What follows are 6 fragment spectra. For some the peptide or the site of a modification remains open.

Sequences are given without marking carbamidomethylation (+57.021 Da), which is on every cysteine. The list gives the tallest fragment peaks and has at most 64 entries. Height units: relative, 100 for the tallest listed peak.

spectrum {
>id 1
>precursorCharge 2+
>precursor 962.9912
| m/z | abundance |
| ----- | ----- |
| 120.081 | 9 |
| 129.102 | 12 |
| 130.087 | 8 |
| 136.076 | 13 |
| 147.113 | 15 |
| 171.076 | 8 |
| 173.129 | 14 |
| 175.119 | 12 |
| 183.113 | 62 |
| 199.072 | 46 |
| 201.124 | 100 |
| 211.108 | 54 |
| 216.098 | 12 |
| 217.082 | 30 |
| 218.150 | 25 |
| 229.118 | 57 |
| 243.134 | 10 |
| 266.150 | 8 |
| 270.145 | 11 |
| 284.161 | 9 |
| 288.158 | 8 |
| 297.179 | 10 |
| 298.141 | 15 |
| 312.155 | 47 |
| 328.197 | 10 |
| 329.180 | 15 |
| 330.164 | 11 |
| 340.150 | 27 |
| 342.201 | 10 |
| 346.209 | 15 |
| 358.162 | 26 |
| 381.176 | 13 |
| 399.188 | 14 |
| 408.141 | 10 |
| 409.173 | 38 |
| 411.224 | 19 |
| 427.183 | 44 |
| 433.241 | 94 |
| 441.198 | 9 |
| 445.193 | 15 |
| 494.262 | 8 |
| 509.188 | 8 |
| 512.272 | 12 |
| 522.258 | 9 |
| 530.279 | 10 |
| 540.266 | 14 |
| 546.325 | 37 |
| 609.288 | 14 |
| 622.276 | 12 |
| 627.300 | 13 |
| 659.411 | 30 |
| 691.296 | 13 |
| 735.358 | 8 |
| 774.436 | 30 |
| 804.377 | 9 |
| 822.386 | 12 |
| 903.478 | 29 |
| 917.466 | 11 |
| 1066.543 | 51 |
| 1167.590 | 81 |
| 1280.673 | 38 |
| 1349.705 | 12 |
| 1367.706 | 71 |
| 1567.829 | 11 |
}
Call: EVESLSLTYEDLLSQAK, firm
Order taken from the database: E1-V2
Assignments: 201.124 is a2 | 433.241 is y4 | 1167.590 is y10 | 1367.706 is y12 | 229.118 is b2 | 211.108 is b2-H2O | 1066.543 is y9 | 199.072 is internal-ES-H2O | 427.183 is b4-H2O | 1280.673 is y11 | 546.325 is y5 | 659.411 is y6 | 774.436 is y7 | 217.082 is internal-ES | 903.478 is y8 | 340.150 is b3-H2O | 358.162 is b3 | 218.150 is y2 | 147.113 is y1 | 346.209 is y3 | 329.180 is y3-NH3 | 445.193 is b4 | 540.266 is b5-H2O | 627.300 is b6-H2O | 136.076 is imm. Y | 129.102 is y1-H2O | 1349.705 is y12-H2O | 216.098 is internal-SQ | 330.164 is a3 | 1567.829 is y14 | 270.145 is internal-SLS-H2O | 408.141 is internal-YED | 328.197 is y3-H2O | 342.201 is internal-DLL | 509.188 is internal-TYED | 130.087 is y1-NH3 | 288.158 is internal-SLS

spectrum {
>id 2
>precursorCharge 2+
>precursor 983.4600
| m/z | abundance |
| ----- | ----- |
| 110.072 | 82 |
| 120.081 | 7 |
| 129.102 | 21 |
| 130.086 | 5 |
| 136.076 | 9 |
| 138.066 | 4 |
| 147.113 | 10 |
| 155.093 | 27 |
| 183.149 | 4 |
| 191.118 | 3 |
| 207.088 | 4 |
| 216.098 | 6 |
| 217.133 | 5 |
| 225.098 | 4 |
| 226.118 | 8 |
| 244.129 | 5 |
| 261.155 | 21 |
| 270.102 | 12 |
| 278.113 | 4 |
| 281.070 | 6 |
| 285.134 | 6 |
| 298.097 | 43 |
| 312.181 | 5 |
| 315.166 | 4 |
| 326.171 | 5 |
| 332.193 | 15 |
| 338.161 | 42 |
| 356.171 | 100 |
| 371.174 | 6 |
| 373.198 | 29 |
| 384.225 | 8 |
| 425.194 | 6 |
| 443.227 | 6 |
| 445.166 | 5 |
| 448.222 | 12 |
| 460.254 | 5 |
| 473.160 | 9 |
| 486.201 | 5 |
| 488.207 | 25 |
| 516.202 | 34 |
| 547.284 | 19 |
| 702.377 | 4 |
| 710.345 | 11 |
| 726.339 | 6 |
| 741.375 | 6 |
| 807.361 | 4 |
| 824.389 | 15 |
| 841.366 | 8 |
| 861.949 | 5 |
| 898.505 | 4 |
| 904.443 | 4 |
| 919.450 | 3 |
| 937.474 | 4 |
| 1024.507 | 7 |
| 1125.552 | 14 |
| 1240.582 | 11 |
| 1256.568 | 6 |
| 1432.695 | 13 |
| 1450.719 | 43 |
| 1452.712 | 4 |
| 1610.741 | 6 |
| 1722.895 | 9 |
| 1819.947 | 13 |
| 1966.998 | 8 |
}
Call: AFHCPIDTSLNYSQANK, firm
Order taken from the database: A1-H3, P5-I6
Assignments: 356.171 is b3 | 110.072 is imm. H | 1450.719 is y13 | 298.097 is internal-HC | 338.161 is b3-H2O | 516.202 is b4 | 488.207 is a4 | 129.102 is y1-H2O | 261.155 is y2 | 547.284 is y5 | 332.193 is y3 | 824.389 is y7 | 1125.552 is y10 | 1432.695 is y13-H2O | 270.102 is internal-HC-CO | 710.345 is y6 | 1240.582 is y11 | 147.113 is y1 | 136.076 is imm. Y | 841.366 is b7 | 1024.507 is y9 | 120.081 is imm. F | 443.227 is y4-NH3 | 285.134 is internal-FH | 371.174 is internal-CPI | 1610.741 is y14 | 726.339 is b6 | 216.098 is internal-SQ | 1256.568 is b11 | 244.129 is y2-NH3 | 326.171 is internal-PID | 445.166 is internal-FHC | 460.254 is y4 | 486.201 is internal-CPID | 130.086 is y1-NH3 | 937.474 is y8 | 278.113 is internal-NY | 807.361 is y7-NH3 | 315.166 is y3-NH3 | 191.118 is a2

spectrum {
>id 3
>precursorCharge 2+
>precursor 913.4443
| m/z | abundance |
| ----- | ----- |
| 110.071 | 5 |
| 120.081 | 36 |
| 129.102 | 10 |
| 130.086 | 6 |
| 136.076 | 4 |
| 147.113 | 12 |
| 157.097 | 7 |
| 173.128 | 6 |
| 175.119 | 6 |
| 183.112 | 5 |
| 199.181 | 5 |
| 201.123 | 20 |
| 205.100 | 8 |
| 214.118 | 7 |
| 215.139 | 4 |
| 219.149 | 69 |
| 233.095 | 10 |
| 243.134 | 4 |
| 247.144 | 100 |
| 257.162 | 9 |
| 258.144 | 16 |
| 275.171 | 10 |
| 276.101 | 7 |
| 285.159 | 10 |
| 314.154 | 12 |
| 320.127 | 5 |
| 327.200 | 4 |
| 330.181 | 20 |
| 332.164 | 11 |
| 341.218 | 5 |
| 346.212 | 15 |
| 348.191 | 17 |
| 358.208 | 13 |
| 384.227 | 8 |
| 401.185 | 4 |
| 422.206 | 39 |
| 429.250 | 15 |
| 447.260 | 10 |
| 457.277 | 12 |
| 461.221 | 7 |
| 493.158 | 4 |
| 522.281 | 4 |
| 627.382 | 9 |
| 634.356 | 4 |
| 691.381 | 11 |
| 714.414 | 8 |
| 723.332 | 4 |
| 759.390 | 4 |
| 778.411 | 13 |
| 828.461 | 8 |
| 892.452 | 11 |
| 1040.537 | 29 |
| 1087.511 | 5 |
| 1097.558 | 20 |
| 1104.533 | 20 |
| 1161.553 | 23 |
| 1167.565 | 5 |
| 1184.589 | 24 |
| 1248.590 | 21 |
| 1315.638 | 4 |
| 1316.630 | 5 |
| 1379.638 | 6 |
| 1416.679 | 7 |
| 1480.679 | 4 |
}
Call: VFVTMSGPDNSGLVM[Oxidation]QK, firm
Order taken from the database: V1-F2, P8-D9, L13-V14
Assignments: 247.144 is b2 | 219.149 is a2 | 422.206 is y3 | 120.081 is imm. F | 1040.537 is y10-CH4SO | 1184.589 is y12-CH4SO | 1161.553 is y11 | 1248.590 is y12 | 1097.558 is y11-CH4SO | 330.181 is internal-FVT-H2O | 1104.533 is y10 | 201.123 is internal-VT | 348.191 is internal-FVT | 258.144 is y2-NH3 | 429.250 is b4-H2O | 346.212 is b3 | 778.411 is y7 | 358.208 is y3-CH4SO | 314.154 is internal-VTM-H2O | 147.113 is y1 | 457.277 is y4-CH4SO | 691.381 is y6 | 892.452 is y8 | 332.164 is internal-VTM | 129.102 is y1-H2O | 233.095 is internal-TM | 275.171 is y2 | 447.260 is b4 | 257.162 is y2-H2O | 627.382 is y6-CH4SO | 205.100 is internal-TM-CO | 828.461 is y8-CH4SO | 714.414 is y7-CH4SO | 1416.679 is y14-CH4SO | 276.101 is internal-M[Oxidation]Q | 1379.638 is y13 | 130.086 is y1-NH3 | 173.128 is internal-VT-CO | 183.112 is internal-VT-H2O | 1087.511 is y10-NH3 | 320.127 is internal-TMS | 1316.630 is y13-CH4SO 13C | 1480.679 is y14 | 634.356 is y5 | 1315.638 is y13-CH4SO

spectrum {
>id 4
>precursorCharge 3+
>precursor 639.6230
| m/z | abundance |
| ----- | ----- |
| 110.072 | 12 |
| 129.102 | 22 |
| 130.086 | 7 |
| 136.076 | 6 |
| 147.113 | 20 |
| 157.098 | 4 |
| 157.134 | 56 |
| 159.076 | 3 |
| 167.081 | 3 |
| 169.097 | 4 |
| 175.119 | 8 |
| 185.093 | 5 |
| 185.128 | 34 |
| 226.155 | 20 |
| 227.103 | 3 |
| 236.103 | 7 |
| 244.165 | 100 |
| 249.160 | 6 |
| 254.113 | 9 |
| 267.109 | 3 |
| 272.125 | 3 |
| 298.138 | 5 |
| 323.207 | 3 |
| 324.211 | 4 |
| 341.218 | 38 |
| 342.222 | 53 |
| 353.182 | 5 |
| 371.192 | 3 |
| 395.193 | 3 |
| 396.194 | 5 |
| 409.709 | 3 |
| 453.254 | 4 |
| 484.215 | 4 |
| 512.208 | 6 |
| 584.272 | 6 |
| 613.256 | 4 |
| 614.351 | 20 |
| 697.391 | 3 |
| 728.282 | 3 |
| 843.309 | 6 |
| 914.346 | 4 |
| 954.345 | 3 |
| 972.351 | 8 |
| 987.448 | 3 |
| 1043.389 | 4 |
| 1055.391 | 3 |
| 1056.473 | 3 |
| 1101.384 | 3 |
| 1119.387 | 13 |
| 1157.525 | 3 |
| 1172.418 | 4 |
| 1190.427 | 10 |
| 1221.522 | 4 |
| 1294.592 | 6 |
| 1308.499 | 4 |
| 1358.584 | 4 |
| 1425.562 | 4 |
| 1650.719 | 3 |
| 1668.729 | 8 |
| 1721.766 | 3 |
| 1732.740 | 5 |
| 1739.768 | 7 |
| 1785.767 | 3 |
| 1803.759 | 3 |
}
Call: IASGTEHTDDEM[Oxidation]PSSVPK, good
Order taken from the database: S3-E6, T8-M12, P13-V16
Assignments: 244.165 is y2 | 157.134 is a2 | 185.128 is b2 | 129.102 is y1-H2O | 226.155 is y2-H2O | 614.351 is y6 | 147.113 is y1 | 110.072 is imm. H | 254.113 is internal-PSS-H2O | 1668.729 is y16-CH4SO | 1739.768 is y17-CH4SO | 130.086 is y1-NH3 | 1294.592 is y12-CH4SO | 185.093 is internal-PS | 1732.740 is y16 | 1358.584 is y12 | 157.098 is internal-PS-CO | 1221.522 is y11 | 371.192 is internal-PSSV | 272.125 is internal-PSS | 267.109 is internal-EH | 1157.525 is y11-CH4SO | 1803.759 is y17 | 159.076 is internal-AS | 697.391 is y7-CH4SO | 167.081 is internal-PS-H2O | 987.448 is y9-H2O | 1785.767 is y17-H2O

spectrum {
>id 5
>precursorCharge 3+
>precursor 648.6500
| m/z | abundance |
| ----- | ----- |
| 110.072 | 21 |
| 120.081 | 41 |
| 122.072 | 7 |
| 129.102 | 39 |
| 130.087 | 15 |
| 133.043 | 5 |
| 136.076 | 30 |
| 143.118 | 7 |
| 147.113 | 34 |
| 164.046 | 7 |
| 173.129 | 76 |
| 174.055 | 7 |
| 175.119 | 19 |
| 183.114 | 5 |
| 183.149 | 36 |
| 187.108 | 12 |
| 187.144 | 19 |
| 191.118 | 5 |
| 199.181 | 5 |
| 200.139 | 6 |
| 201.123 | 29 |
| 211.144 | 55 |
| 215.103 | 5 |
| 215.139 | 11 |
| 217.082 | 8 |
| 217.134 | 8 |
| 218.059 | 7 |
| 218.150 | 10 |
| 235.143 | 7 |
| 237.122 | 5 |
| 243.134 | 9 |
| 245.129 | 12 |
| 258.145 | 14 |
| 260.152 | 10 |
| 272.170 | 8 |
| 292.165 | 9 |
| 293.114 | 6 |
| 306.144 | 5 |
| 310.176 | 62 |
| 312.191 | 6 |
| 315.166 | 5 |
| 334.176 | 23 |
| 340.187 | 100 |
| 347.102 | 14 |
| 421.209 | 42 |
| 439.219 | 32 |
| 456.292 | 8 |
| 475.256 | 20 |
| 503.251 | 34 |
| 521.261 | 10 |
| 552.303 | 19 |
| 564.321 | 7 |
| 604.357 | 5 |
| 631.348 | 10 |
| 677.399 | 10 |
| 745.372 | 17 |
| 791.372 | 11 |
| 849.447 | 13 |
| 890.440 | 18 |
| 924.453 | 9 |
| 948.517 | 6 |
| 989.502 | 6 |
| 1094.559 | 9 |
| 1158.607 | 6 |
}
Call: SIATDVTCTHLPDSLDAK, tentative
Assignments: 173.129 is a2 | 129.102 is y1-H2O | 147.113 is y1 | 201.123 is b2 | 110.072 is imm. H | 745.372 is y7 | 130.087 is y1-NH3 | 258.145 is y5-H2O++ | 218.150 is y2 | 200.139 is y2-H2O | 183.114 is b2-H2O | 315.166 is y3-H2O | 133.043 is imm. C(cam)

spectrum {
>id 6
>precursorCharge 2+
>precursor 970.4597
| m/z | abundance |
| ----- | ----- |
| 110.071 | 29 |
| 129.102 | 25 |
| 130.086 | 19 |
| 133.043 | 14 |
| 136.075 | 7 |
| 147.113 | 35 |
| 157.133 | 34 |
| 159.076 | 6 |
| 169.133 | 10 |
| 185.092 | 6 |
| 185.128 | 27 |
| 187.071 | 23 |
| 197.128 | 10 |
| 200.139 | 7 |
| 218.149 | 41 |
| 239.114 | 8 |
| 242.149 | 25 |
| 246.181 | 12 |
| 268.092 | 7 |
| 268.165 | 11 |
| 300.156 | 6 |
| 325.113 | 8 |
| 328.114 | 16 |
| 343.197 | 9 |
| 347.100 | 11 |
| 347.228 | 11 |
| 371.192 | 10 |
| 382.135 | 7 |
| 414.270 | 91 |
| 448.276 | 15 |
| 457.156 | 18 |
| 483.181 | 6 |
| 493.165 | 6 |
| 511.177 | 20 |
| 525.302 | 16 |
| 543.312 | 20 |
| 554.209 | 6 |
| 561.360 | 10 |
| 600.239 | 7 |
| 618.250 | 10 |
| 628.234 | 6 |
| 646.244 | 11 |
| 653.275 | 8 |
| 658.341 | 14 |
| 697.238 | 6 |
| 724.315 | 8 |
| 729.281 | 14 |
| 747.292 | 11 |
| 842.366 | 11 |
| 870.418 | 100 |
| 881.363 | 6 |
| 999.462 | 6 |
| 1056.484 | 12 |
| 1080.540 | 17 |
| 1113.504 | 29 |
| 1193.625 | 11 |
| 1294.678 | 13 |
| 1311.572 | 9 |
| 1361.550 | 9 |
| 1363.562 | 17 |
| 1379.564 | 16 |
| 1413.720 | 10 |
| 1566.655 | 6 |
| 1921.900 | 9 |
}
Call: EESYHTISETSDITTVK, firm
Order taken from the database: E1-H5, S8-D12
Assignments: 147.113 is y1 | 110.071 is imm. H | 129.102 is y1-H2O | 130.086 is y1-NH3 | 1080.540 is y10 | 1379.564 is b12 | 328.114 is b3-H2O | 448.276 is y4 | 729.281 is b6-H2O | 1294.678 is y12 | 246.181 is y2 | 347.228 is y3 | 646.244 is b5 | 747.292 is b6 | 842.366 is b7-H2O | 1193.625 is y11 | 1413.720 is y13-H2O | 618.250 is a5 | 561.360 is y5 | 1361.550 is b12-H2O | 136.075 is imm. Y | 628.234 is b5-H2O

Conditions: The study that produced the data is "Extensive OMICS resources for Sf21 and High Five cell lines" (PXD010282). The study's record names Spodoptera frugiperda and Trichoplusia ni. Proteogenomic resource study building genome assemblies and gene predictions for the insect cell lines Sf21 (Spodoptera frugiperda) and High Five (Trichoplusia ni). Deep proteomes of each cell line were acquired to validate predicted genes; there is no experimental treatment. The enzyme used for digestion was trypsin. Note that fragments of known charge are reported as if singly charged.